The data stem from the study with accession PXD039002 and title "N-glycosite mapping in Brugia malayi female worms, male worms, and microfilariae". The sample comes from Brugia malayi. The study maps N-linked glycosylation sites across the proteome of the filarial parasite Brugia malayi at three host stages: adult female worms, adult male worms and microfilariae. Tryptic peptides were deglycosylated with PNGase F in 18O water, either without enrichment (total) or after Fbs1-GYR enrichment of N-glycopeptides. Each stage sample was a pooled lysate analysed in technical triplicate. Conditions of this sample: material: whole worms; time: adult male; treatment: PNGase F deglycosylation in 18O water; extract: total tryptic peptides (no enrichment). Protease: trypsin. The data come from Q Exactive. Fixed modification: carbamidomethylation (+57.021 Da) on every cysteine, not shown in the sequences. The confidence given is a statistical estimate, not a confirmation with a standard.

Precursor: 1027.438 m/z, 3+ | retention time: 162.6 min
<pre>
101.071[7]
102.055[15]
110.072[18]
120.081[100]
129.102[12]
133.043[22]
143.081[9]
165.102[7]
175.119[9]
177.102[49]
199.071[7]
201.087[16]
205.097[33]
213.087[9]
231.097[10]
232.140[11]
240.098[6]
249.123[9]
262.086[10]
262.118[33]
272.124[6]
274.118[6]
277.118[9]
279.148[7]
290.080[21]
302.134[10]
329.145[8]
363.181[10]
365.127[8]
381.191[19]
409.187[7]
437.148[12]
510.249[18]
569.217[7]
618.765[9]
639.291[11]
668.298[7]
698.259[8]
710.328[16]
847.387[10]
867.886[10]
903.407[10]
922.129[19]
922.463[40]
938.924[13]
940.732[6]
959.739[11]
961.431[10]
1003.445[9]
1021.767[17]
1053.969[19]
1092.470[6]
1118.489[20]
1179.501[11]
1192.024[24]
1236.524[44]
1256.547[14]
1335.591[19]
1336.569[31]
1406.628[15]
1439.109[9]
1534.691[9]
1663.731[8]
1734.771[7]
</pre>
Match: GFGFCEFETEAAAEQAVGSMNHAEFMGR
Assignment confidence: very strong
Alternatives: -
Modified residues: only the fixed ones; Molecular formula: C132H190N36O44S3; Monoisotopic mass: 3079.2899 Da; Share of listed intensity explained: 87%; Bonds covered: 26 of 27; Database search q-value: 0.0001
Identified fragments:
<pre>
101.071[7] "Imm-Q"
102.055[15] "Imm-E"
110.072[18] "Imm-H"
120.081[100] "Imm-F"
129.102[12] "unknown"
133.043[22] "Imm-C(cam)"
143.081[9] "AA internal"
165.102[7] "unknown"
175.119[9] "y1"
177.102[49] "a2"
199.071[7] "unknown"
201.087[16] "EA internal"
205.097[33] "b2"
213.087[9] "ET-H2O internal"
231.097[10] "ET internal"
232.140[11] "y2"
240.098[6] "unknown"
249.123[9] "EF-CO internal"
262.086[10] "CE-CO internal"
262.118[33] "b3"
272.124[6] "EAA internal"
274.118[6] "unknown"
277.118[9] "EF internal"
279.148[7] "unknown"
290.080[21] "CE internal"
302.134[10] "TEA internal"
329.145[8] "AEQ internal"
363.181[10] "y3"
365.127[8] "GFC internal"
381.191[19] "a4"
409.187[7] "b4"
437.148[12] "FCE internal"
510.249[18] "y4"
569.217[7] "b5"
618.765[9] "y11^2"
639.291[11] "y5"
668.298[7] "y12^2"
698.259[8] "b6"
710.328[16] "y6"
847.387[10] "y7"
867.886[10] "y16^2"
903.407[10] "y17^2"
922.129[19] "unknown"
922.463[40] "unknown"
938.924[13] "y18^2"
940.732[6] "unknown"
959.739[11] "unknown"
961.431[10] "y8"
1003.445[9] "y19^2"
1021.767[17] "precursor-NH3^3"
1053.969[19] "y20^2"
1092.470[6] "y9"
1118.489[20] "y21^2"
1179.501[11] "y10"
1192.024[24] "y22^2"
1236.524[44] "y11"
1256.547[14] "y23^2"
1335.591[19] "y12"
1336.569[31] "y24^2"
1406.628[15] "y13"
1439.109[9] "unknown"
1534.691[9] "y14"
1663.731[8] "y15"
1734.771[7] "y16"
</pre>